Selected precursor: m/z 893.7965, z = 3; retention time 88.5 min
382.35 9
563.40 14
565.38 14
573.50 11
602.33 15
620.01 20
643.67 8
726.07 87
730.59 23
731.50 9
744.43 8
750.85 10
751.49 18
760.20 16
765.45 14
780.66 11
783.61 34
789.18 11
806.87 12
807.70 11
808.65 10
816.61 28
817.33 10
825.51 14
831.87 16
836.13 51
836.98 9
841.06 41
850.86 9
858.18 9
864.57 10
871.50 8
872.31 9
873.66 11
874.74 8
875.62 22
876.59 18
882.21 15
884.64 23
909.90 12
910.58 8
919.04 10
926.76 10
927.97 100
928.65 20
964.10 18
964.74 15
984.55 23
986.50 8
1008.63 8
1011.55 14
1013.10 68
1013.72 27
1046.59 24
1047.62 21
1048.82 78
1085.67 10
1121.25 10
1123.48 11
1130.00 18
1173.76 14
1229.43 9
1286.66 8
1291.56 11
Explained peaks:
- y5, 565.38
- y7 2+ +VV, 382.35
- y11 2+, 563.40
- y12 2+ +L, 620.01
- y14 2+ +PD, 726.07
- y15 2+ +D, 783.61
- y16 2+ +D, 841.06
- y17 2+ +S, 884.64
- y18 2+ +S, 927.97
- y19 2+ +L, 984.55
- y20 2+ +G, 1013.10
- y21 2+ +A, 1048.82
- y22 2+ +Y, 1130.00
- y23 2+ +S, 1173.76
- b8, 825.51
- b12, 1229.43
- b20 2+, 1008.63
Proposed peptide: VSFSYAGLSSDDPDLGPAHVVTVIAR(+6) (prob. 0.99)
Mods: a heavy SILAC label on R26 | Theoretical neutral mass: 2678.3647 Da | Error: +1.1 ppm | Matched intensity: 47% | Bond coverage: 15 of 25 | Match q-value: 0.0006 | Protein match: Transmembrane protein 43 (Tmem43, Q9DBS1) | Protein positions: 241-266 | Stretches of unproven order: V1-F3, P13-D14, G16-H19, T22-R26

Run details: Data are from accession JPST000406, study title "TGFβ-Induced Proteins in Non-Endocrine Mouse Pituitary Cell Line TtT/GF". The sample was obtained from Mus musculus. Experimental condition: strain: TtT/GF; material: cultured cells; silac mix: vehicle (light) and TGFβ (heavy); fraction: fraction 4. Digestion: trypsin. Spectra from LTQ Orbitrap. Fragment masses are of low resolution, good to about 0.5 m/z.